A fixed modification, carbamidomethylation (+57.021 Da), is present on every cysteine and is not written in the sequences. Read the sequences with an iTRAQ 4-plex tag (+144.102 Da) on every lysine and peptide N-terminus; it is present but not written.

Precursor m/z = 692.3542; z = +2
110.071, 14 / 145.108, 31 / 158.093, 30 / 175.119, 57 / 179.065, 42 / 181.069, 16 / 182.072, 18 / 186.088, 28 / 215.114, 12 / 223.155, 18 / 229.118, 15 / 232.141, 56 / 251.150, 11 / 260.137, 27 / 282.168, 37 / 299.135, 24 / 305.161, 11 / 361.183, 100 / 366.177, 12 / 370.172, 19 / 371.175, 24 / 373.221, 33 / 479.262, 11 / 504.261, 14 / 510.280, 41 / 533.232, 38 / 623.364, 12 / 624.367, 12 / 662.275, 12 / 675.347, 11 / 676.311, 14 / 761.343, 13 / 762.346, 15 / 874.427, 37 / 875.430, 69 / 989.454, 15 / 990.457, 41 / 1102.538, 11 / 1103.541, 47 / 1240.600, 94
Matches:
  HIDLVEGDEGR - very strong
Modifications: only the fixed ones
Precursor mass error: +1.9 ppm
Share of listed intensity explained: 46%
Bonds covered: 9 of 10
Source protein: Hexokinase-1 (Hk1, P17710)
Location: 300-310
Observed mass: 1382.694 Da
Order not fixed by the main ion series: G7-D8
Fragment annotation: imm. H = 110.071 | intact tag = 145.108 | y_1-NH3 = 158.093 | y_1 = 175.119 | y_2-NH3 = 215.114 | int. ID = 229.118 | y_2 = 232.141 | b_1 = 282.168 | y_3 = 361.183 | b_3 = 510.280 | y_5 = 533.232 | b_4 = 623.364 | y_6 = 662.275 | y_7 = 761.343 | y_8 = 874.427 | y_9 = 989.454 | y_10 = 1102.538

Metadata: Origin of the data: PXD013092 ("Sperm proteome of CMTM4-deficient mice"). The sample material stems from Mus musculus. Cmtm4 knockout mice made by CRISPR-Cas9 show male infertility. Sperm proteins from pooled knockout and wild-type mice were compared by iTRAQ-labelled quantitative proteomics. Recorded for this sample: material: sperm; itraq mix: Cmtm4 knockout and wild type. The sample was digested using trypsin. Data were collected on Q Exactive.